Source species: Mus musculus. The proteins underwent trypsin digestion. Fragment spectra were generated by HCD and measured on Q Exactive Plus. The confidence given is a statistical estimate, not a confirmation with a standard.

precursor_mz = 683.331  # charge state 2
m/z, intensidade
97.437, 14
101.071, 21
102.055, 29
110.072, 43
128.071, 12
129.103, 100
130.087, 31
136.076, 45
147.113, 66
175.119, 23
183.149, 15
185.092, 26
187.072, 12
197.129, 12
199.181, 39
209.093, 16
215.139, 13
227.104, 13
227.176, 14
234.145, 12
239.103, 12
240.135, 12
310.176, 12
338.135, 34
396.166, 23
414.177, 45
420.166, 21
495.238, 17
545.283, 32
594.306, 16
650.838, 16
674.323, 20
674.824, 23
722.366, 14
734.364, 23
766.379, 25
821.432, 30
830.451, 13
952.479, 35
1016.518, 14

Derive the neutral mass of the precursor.
1364.647 Da, from (m/z − 1.00728) × 2.

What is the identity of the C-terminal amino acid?
Lysine [K].

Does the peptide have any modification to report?
No modifications to list.

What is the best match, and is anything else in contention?
  EFHMVQVSSSSK, near certain, 99%

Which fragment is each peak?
{"immonium Q": 101.071, "a1": 102.055, "immonium H": 110.072, "y1-H2O": 129.103, "y1-NH3": 130.087, "y1": 147.113, "y2": 234.145, "b3-H2O": 396.166, "b3": 414.177, "y5": 495.238, "y6": 594.306, "p-H2O^2": 674.323, "p-NH3^2": 674.824, "y7": 722.366, "y8": 821.432, "y9": 952.479}

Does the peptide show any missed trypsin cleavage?
None.

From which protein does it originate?
Trafficking protein particle complex 8 (Trappc8, A0A286YCX6), residues 1119 to 1130.

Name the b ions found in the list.
b3.